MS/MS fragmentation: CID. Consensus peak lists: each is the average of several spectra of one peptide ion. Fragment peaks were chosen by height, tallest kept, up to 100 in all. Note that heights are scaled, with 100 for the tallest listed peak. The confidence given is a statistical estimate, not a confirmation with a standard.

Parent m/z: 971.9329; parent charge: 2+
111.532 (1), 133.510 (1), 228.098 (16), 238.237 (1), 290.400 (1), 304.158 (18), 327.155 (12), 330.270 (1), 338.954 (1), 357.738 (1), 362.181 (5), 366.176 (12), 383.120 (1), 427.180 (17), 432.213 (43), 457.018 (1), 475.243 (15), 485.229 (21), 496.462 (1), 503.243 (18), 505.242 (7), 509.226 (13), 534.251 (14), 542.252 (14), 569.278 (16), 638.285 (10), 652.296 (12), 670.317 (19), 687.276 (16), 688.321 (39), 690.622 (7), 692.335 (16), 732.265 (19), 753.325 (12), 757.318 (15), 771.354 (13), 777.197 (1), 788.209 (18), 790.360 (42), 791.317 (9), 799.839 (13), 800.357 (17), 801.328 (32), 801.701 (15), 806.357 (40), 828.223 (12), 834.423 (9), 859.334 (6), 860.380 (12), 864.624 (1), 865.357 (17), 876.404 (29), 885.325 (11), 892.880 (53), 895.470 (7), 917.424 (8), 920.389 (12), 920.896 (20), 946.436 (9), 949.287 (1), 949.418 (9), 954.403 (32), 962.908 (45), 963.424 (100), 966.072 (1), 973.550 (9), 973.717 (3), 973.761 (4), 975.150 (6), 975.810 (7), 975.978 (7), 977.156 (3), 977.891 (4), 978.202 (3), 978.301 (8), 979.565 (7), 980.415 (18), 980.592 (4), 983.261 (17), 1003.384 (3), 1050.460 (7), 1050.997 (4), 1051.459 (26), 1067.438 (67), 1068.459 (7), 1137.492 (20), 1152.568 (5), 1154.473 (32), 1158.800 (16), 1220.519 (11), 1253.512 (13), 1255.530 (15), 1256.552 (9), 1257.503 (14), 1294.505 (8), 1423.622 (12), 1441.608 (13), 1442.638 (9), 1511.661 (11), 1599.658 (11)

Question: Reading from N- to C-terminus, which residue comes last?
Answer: Arginine, R.

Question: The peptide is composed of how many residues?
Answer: 21 residues long.

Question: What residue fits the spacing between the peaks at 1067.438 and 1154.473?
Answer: The spacing of 87.035 matches serine (S), whose residue mass is 87.032.

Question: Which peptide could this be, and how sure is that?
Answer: GTSVSAGQTSSSSN(+0.98)GTTAGER (0.99)

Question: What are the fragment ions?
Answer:
- 963.42: b11
- 1067.44: y11
- 892.88: y19++
- 962.91: precursor-H2O++
- 432.21: b5
- 806.36: y8
- 688.32: b8
- 1154.47: y12
- 876.40: b10
- 485.23: b6-H2O
- 1137.49: b13
- 670.32: b8-H2O
- 304.16: y2
- 503.24: b6
- 980.42: y10
- 228.10: b3-H2O
- 475.24: a6
- 1255.53: y13
- 542.25: b7-H2O
- 771.35: b9-H2O
- 799.84: y17++
- 327.16: b4-H2O
- 1511.66: b17
- 791.32: y17-NH3++
- 1256.55: y13 isotope
- 1050.46: b12
- 1068.46: y11 isotope